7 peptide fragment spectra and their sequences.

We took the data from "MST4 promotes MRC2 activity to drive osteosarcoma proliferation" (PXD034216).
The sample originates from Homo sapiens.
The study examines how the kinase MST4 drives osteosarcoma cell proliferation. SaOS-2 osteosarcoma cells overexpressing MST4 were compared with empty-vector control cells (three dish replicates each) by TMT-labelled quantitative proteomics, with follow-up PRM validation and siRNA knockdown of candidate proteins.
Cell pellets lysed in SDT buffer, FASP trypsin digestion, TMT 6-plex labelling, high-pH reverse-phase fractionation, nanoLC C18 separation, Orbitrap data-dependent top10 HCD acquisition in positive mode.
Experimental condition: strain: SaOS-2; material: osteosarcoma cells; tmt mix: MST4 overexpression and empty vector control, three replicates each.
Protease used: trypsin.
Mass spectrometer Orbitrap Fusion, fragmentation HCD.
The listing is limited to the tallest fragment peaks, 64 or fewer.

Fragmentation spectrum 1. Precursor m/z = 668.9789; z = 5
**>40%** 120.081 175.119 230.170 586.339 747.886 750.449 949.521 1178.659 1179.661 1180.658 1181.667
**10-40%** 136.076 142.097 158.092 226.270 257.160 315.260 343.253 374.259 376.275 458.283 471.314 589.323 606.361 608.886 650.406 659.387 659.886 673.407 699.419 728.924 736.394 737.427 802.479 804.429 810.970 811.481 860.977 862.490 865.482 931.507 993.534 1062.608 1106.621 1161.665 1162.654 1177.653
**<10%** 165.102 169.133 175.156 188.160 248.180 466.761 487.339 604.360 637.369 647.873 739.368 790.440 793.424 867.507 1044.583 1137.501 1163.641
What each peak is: y1 = 376.275 | y3 = 606.361 | y5 = 802.479 | y7^2 = 608.886 | y8^2 = 673.407 | y9^2 = 737.427 | y10^2 = 810.970 | y11^2 = 867.507 | b1 = 343.253 | b2 = 458.283 | b3 = 589.323 | b4 = 736.394 | b5 = 793.424 | b8 = 1137.501 | b9^2 = 747.886 | b10^2 = 804.429 | b11^2 = 860.977 | y9-17^2 = 728.924 | b9-17^2 = 739.368 | a1 = 315.260 | F immonium = 120.081 | whole tag = 230.170
Suggested sequence: [TMT6plex]-LDMFGNDDK[TMT6plex]LIFQEGK[TMT6plex]PVTEK[TMT6plex] - 0.99

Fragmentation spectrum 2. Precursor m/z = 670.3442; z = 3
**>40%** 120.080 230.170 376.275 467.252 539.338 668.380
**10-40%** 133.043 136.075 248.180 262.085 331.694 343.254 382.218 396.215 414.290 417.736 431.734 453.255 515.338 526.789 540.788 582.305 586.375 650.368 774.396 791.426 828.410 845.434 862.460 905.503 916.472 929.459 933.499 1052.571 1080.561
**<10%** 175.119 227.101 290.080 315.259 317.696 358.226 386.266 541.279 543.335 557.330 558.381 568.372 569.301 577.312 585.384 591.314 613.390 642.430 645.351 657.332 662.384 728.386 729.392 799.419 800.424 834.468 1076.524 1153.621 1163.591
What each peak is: y1 = 376.275 | y2 = 539.338 | y3 = 668.380 | y4 = 828.410 | y5 = 929.459 | y6 = 1076.524 | b3 = 662.384 | b3^2 = 331.694 | b4 = 791.426 | b4^2 = 396.215 | b5 = 862.460 | b5^2 = 431.734 | b6 = 933.499 | b6^2 = 467.252 | b7 = 1080.561 | b7^2 = 540.788 | b8^2 = 591.314 | y3-18 = 650.368 | b3-17 = 645.351 | b4-17 = 774.396 | b5-17 = 845.434 | b6-17 = 916.472 | b8-18^2 = 582.305 | a5 = 834.468 | a6 = 905.503 | a7 = 1052.571 | internal-TC[Carbamidomethyl] = 262.085 | internal-C[Carbamidomethyl]E = 290.080 | F immonium = 120.080 | C(cam) immonium = 133.043 | Y immonium = 136.075 | whole tag = 230.170
Suggested sequence: [TMT6plex]-RFEEAAFTC[Carbamidomethyl]EYK[TMT6plex] - 0.99

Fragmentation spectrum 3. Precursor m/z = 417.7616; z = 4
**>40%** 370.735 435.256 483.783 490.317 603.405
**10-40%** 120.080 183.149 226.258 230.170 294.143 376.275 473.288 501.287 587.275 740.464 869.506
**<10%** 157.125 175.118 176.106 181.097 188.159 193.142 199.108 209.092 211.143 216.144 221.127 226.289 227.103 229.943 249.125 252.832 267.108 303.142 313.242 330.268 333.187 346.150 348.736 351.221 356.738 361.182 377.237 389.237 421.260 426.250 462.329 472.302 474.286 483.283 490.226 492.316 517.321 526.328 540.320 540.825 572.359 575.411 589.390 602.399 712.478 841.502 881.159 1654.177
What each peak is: y1 = 376.275 | y3 = 589.390 | b1 = 377.237 | b2 = 490.317 | b3 = 603.405 | b4 = 740.464 | b4^2 = 370.735 | b5 = 869.506 | b5^2 = 435.256 | b6^2 = 483.783 | b7^2 = 540.320 | y2-17 = 473.288 | y3-17 = 572.359 | b5-18^2 = 426.250 | a2 = 462.329 | a3 = 575.411 | internal-PI-28 = 183.149 | internal-EP-28 = 199.108 | internal-EP-18 = 209.092 | internal-PI = 211.143 | internal-EP = 227.103 | internal-HE = 267.108 | F immonium = 120.080 | whole tag = 230.170
Suggested sequence: [TMT6plex]-FLLHEPIVNK[TMT6plex] - 0.99

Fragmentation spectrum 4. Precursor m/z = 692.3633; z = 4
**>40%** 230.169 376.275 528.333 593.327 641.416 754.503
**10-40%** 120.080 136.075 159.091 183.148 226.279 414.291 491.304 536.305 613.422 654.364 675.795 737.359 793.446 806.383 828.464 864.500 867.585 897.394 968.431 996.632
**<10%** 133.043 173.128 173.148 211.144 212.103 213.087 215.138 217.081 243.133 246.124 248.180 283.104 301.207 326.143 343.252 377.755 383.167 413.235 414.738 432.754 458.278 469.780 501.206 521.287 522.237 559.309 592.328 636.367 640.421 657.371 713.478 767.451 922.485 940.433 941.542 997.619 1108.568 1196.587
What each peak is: y1 = 376.275 | y2 = 536.305 | y3 = 593.327 | y5 = 793.446 | y6 = 922.485 | y7 = 1108.568 | b1 = 301.207 | b2 = 414.291 | b3 = 528.333 | b4 = 641.416 | b5 = 754.503 | b6 = 867.585 | b7 = 996.632 | a4 = 613.422 | internal-LE-28 = 215.138 | internal-DT = 217.081 | internal-LE = 243.133 | C(cam) immonium = 133.043 | W immonium = 159.091 | whole tag = 230.169
Suggested sequence: [TMT6plex]-AINILLEGNSDTTSWETVGC[Carbamidomethyl]K[TMT6plex] - 0.99

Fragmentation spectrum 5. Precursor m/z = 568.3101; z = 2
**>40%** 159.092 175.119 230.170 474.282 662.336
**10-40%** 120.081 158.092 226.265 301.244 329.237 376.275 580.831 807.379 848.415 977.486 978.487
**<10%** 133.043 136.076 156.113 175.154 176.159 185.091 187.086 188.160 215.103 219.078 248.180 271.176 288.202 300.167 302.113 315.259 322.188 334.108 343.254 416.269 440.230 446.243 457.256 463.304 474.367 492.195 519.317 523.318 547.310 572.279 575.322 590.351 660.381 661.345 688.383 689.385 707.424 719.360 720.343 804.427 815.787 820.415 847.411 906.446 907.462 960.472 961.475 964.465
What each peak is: y1 = 175.119 | y2 = 288.202 | y3 = 474.282 | y5 = 720.343 | y6 = 807.379 | b1 = 329.237 | b2 = 416.269 | b3 = 547.310 | b4 = 662.336 | b5 = 848.415 | y1-17 = 158.092 | y2-17 = 271.176 | y3-17 = 457.256 | y4-17 = 572.279 | a1 = 301.244 | a3 = 519.317 | a5 = 820.415 | internal-SM = 219.078 | internal-WL = 300.167 | internal-DW = 302.113 | internal-SMD = 334.108 | W immonium = 159.092 | whole tag = 230.170
Suggested sequence: [TMT6plex]-VSMDWLR - 0.99

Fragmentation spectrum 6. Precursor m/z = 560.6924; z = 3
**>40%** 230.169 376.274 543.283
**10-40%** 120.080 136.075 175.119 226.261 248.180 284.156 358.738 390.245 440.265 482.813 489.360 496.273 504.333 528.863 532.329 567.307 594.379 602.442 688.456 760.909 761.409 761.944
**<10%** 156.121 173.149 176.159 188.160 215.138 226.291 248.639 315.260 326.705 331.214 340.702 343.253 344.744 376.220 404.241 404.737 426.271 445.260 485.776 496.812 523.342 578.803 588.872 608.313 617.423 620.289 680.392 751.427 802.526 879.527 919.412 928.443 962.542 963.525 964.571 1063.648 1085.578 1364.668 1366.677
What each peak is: y1 = 376.274 | y2 = 504.333 | y3 = 617.423 | y4 = 688.456 | b2^2 = 358.738 | b3 = 879.527 | b3^2 = 440.265 | b4^2 = 496.812 | b5 = 1063.648 | b5^2 = 532.329 | b6^2 = 588.872 | internal-LALQ = 426.271 | Y immonium = 136.075 | whole tag = 230.169
Suggested sequence: [TMT6plex]-K[TMT6plex]EYLALQK[TMT6plex] - 0.99

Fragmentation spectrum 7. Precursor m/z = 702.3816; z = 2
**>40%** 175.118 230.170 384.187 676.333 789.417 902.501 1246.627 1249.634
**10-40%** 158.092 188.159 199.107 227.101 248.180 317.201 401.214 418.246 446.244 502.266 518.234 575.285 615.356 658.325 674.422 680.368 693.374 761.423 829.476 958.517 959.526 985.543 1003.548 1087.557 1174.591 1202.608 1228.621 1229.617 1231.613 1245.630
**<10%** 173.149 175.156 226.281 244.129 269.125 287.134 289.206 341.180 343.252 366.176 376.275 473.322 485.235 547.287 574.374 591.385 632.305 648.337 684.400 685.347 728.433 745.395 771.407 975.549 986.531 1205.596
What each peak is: y1 = 175.118 | y3 = 401.214 | y4 = 502.266 | y6 = 728.433 | y7 = 829.476 | y8 = 958.517 | y9 = 1087.557 | b1 = 317.201 | b2 = 446.244 | b3 = 575.285 | b4 = 676.333 | b5 = 789.417 | b6 = 902.501 | b7 = 1003.548 | y1-17 = 158.092 | y2-17 = 287.134 | y3-17 = 384.187 | y4-17 = 485.235 | b4-18 = 658.325 | b5-18 = 771.407 | b7-18 = 985.543 | a1 = 289.206 | a2 = 418.246 | a3 = 547.287 | a4 = 648.337 | a5 = 761.423 | a7 = 975.549 | parent-18^2 = 693.374 | internal-TP = 199.107 | internal-PE = 227.101 | whole tag = 230.170 | y8 isotope = 959.526
Suggested sequence: [TMT6plex]-SEETLLTPER - 0.99